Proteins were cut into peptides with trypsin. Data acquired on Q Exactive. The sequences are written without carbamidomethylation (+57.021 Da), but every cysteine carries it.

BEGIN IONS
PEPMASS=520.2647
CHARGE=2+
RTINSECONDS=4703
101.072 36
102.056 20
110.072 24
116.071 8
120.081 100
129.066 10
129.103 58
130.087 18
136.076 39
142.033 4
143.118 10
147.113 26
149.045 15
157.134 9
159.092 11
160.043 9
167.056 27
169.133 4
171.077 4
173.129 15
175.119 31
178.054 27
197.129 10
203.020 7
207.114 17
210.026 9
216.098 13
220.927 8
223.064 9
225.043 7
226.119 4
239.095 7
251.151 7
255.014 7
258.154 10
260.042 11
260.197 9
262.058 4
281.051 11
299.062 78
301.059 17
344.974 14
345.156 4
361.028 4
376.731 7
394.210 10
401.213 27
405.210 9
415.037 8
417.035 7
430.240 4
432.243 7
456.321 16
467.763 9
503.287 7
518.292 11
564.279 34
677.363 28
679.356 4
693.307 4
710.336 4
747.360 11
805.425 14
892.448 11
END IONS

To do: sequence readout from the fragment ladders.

With m/z 520.2647 and charge 2+, the precursor has a neutral mass of 1038.515 Da.

y series from the C-terminal end, starting value H2O + H+ (19.018):
y1 175.119: +156.101 = R
y3 401.213: +226.094 = a gap, perhaps E + P
y4 564.279: +163.066 = Y
y5 677.363: +113.084 = L/I
y6 805.425: +128.062 = Q
y7 892.448: +87.023 = S
Step from the last y ion to MH+: 147.07 = F

The steps fix FSQLY<gap 226.094>R, where a mass stands for residues that they leave open. Leu and Ile weigh the same, so both are written L.

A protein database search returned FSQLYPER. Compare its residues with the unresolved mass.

The gap of 226.094 is PE, calculated 226.095.
Its calculated mass is 1038.513 Da, and the precursor gives 1038.515.

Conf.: 99%
Identified fragments:
* 120.081 = immonium F
* 136.076 = immonium Y
* 101.072 = immonium Q
* 564.279 = y4
* 175.119 = y1
* 677.363 = y5
* 401.213 = y3
* 102.056 = immonium E
* 207.114 = a2
* 805.425 = y6
* 892.448 = y7
* 394.210 = y6-H2O++
* 345.156 = b3-H2O